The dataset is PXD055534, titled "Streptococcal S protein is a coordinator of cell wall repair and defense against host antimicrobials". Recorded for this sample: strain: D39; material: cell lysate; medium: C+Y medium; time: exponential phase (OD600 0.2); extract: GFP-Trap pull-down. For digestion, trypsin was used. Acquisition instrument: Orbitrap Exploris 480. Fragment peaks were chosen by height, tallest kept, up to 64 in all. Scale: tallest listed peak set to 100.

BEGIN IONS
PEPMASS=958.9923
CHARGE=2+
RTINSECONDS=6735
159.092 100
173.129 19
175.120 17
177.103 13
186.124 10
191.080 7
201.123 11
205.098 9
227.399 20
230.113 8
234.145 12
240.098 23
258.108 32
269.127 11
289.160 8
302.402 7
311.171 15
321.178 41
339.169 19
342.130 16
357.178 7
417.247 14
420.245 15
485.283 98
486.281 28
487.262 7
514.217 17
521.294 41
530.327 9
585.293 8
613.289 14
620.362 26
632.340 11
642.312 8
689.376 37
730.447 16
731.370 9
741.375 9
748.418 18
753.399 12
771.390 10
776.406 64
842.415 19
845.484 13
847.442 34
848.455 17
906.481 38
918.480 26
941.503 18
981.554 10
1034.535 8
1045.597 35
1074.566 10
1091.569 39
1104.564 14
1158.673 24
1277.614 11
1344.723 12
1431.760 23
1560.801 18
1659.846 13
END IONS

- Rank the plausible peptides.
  {"EQVESGEITVDSILAQAK": "99%"}

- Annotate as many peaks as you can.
  1045.60 = y10; 258.11 = b2; 1158.67 = y11; 240.10 = b2-H2O; 1431.76 = y14; 339.17 = b3-H2O; 1560.80 = y15; 730.45 = y7; 417.25 = y4; 845.48 = y8; 1344.72 = y13; 201.12 = y2-NH3; 530.33 = y5; 230.11 = a2; 357.18 = b3